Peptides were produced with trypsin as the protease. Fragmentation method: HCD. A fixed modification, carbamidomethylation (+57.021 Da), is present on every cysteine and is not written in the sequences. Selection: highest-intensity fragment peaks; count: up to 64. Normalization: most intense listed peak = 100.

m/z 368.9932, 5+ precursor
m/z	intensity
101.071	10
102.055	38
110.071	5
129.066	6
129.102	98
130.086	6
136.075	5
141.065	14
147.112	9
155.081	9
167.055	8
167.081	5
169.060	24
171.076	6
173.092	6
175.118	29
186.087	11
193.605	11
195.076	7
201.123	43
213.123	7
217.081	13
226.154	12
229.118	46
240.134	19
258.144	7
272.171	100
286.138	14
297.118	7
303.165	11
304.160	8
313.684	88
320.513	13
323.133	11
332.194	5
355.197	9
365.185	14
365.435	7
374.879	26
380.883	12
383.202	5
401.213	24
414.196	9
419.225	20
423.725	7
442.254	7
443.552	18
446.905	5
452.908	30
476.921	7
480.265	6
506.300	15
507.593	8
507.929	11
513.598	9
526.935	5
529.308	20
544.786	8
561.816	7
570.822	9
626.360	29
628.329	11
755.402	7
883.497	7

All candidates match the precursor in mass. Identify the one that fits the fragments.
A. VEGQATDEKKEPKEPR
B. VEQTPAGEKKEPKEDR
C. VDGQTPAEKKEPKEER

A

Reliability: 99%
Peak identities:
  101.071 imm Q
  102.055 imm E
  155.081 AT-H2O internal
  173.092 AT internal
  175.118 y1
  186.087 GQ internal
  201.123 a2
  217.081 TD internal
  226.154 PK internal
  229.118 b2
  258.144 a3
  272.171 y2
  286.138 b3
  313.684 y5++
  355.197 KEP internal
  380.883 y9+++
  383.202 y3-H2O
  401.213 y3
  414.196 b4
  419.225 y10+++
  442.254 y7++
  452.908 y11+++
  506.300 y8++
  529.308 y4
  561.816 y9-H2O++
  570.822 y9++
  626.360 y5
  628.329 y10++
  755.402 y6
  883.497 y7